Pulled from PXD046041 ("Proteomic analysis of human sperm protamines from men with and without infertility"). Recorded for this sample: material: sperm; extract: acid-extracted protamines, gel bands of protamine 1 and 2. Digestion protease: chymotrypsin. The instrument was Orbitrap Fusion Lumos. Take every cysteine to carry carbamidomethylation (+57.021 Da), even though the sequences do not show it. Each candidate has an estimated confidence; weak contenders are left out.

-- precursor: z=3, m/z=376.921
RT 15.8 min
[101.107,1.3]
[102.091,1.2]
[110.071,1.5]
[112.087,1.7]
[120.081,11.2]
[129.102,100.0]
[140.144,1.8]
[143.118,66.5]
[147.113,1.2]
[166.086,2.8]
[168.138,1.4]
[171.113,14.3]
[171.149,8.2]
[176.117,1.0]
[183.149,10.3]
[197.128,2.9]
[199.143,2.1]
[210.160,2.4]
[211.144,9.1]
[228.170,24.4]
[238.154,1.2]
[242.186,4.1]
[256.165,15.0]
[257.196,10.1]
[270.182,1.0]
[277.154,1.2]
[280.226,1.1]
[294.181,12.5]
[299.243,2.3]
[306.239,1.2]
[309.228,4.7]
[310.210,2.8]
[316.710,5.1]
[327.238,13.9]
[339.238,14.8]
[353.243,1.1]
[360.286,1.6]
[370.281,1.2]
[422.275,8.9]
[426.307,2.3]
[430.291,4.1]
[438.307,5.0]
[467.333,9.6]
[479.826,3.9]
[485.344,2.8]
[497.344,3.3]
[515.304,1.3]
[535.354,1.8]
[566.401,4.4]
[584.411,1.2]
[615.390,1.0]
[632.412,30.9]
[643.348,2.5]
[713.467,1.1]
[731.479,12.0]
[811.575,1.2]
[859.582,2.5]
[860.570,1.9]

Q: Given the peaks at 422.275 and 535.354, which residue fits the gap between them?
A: With a residue mass of 113.084, leucine or isoleucine (L/I) matches the gap of 113.079.

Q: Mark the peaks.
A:
y1 +F: 166.086
y2 +K: 294.181
y3 +K: 422.275
y4 +L: 535.354
y5 +P: 632.412
y5^2: 316.710
y6 +V: 731.479
y7 +K: 859.582
y7^2: 430.291
y8^2 +V: 479.826
y9^3 +V: 353.243
b2 +AV: 171.113
b3 +V: 270.182
b5 +KV: 497.344
y2-NH3: 277.154
y5-NH3: 615.390
a2: 143.118
a3: 242.186
internal VV-CO: 171.149
internal PL-CO: 183.149
internal VP: 197.128
internal VV: 199.143
internal PL: 211.144
internal VK: 228.170
internal KK: 257.196
internal VPL: 310.210
internal VVK: 327.238
internal PLK: 339.238
internal LKK: 370.281
internal VVKV: 426.307
internal KVPL: 438.307
internal PLKK: 467.333
K immonium: 101.107
F immonium: 120.081

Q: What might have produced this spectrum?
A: AVVKVPLKKF (99%)